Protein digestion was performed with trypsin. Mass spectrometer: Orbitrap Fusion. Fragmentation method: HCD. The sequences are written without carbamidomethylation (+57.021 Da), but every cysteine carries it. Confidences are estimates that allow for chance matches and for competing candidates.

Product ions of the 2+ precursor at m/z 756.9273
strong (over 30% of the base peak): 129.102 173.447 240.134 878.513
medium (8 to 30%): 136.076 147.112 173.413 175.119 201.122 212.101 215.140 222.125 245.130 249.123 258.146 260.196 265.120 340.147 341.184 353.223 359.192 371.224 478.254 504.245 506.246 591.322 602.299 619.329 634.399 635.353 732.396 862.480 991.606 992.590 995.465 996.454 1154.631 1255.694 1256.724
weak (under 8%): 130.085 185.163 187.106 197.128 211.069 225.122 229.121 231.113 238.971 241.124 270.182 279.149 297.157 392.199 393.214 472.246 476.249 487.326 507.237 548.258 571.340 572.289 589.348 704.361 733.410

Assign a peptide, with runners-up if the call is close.
EKTYIPFFNLLK - 0.99

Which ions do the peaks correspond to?
129.102 -> y1-H2O | 130.085 -> y1-NH3 | 136.076 -> immonium Y | 147.112 -> y1 | 240.134 -> b2-H2O | 258.146 -> b2 | 260.196 -> y2 | 341.184 -> b3-H2O | 359.192 -> b3 | 392.199 -> internal-PFF | 393.214 -> internal-KTY | 487.326 -> y4 | 504.245 -> b4-H2O | 619.329 -> internal-PFFNL | 634.399 -> y5 | 732.396 -> b6 | 878.513 -> y7 | 991.606 -> y8 | 1255.694 -> y10